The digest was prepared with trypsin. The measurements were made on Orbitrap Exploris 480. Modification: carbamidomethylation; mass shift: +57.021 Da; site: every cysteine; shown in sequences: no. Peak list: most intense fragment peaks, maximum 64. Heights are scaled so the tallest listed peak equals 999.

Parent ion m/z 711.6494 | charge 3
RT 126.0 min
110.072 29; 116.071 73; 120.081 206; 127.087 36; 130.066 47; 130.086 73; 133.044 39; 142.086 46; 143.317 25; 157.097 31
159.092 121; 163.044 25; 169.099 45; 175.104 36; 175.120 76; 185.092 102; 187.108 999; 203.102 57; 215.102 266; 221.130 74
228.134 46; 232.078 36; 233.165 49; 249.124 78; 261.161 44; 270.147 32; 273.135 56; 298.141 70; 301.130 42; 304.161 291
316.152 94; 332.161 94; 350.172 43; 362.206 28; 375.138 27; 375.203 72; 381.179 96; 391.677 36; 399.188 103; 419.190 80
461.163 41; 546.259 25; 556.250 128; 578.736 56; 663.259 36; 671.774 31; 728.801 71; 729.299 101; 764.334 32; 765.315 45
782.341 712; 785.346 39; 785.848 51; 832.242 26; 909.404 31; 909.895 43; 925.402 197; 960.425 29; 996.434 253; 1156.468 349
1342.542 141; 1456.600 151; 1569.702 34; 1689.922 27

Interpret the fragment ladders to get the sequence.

The precursor is at m/z 711.6494, its charge is 3+, and its neutral mass is 2131.926 Da.

Start at 19.018 (water plus a proton) and follow the y series from the C-terminus:
y1 175.120: +156.102 = R
y2 304.161: +129.041 = E
y3 419.190: +115.029 = D
y4 556.250: +137.060 = H
y6 782.341: +226.091 = tentatively E + P, order unknown
y7 925.402: +143.061 = E(+14.02)
y8 996.434: +71.032 = A
y9 1156.468: +160.034 = C(+57.02)
y10 1342.542: +186.074 = W
y11 1456.600: +114.058 = N
y12 1569.702: +113.102 = L/I
Between the last y ion and the whole peptide (MH+): 563.23 = a gap (residues unknown)

b ions in order from the N-terminus, measured from a proton (1.007):
b2 215.102: +214.095 = tentatively D + V, order unknown
b3 316.152: +101.050 = T

Joining the ladders at b 316.152 and y 1569.702: 248.09 = tentatively M(+15.99) + T, order unknown

These singly charged ions give only part of the sequence: [214.095 Da]T[248.09 Da]LNWCAE(me)[226.091 Da]HDER. I and L are not distinguished.

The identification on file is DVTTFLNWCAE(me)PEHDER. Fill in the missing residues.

214.095 = DV (calculated 214.095)
248.09 = TF (calculated 248.116)
226.091 = PE (calculated 226.095)
Its calculated mass is 2131.927 Da, and the precursor gives 2131.926.

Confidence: probable
Fragment ions:
110.07 → Imm-H
120.08 → Imm-F
133.04 → Imm-C(cam)
159.09 → Imm-W
175.12 → y1
185.09 → int TT-H2O
187.11 → a2
203.10 → int TT
215.10 → b2
221.13 → int TF-CO
228.13 → int LN
232.08 → int CA
233.17 → int FL-CO
249.12 → int TF
261.16 → int FL
273.14 → int NW-CO
298.14 → b3-H2O
301.13 → int NW
304.16 → y2
316.15 → b3
332.16 → int TTF-H2O
350.17 → int TTF
362.21 → int TFL
375.20 → int FLN
391.68 → y6^2
399.19 → b4-H2O
419.19 → y3
461.16 → int NWC
546.26 → b5-H2O
556.25 → y4
578.74 → y9^2
663.26 → y10-NH3^2
671.77 → y10^2
728.80 → y11^2
729.30 → y11^2 isotope
764.33 → y6-H2O
765.32 → y6-NH3
782.34 → y6
785.35 → y12^2
785.85 → y12^2 isotope
909.40 → y14^2
925.40 → y7
996.43 → y8
1156.47 → y9
1342.54 → y10
1456.60 → y11
1569.70 → y12